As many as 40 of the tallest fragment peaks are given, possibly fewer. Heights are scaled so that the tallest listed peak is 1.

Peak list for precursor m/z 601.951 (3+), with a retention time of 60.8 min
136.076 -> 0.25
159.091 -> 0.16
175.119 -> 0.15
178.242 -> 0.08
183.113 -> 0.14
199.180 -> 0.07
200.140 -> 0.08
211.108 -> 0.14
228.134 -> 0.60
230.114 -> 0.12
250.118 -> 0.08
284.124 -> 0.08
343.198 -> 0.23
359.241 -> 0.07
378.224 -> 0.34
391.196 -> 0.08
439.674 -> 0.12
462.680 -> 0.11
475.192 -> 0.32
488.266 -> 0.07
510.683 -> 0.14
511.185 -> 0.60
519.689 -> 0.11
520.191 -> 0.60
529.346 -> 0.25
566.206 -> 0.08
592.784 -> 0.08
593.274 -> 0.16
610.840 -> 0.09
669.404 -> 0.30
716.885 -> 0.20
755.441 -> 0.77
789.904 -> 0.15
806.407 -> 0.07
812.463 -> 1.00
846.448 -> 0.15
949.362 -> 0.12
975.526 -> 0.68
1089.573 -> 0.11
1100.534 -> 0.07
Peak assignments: {"159.091": "imm. W", "175.119": "y(1)", "475.192": "b(8) 2+", "669.404": "y(6)", "949.362": "b(8)"}
Likeliest peptide: FRDGDDDQWPAVINR (uncertain)

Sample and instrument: Species sampled: Moorella thermoacetica ATCC 39073. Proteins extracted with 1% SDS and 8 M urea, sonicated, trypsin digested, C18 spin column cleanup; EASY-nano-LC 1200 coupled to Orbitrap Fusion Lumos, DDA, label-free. Experimental condition: strain: ATCC 39073. Proteolysis: trypsin. Acquisition: HCD on Orbitrap Fusion Lumos.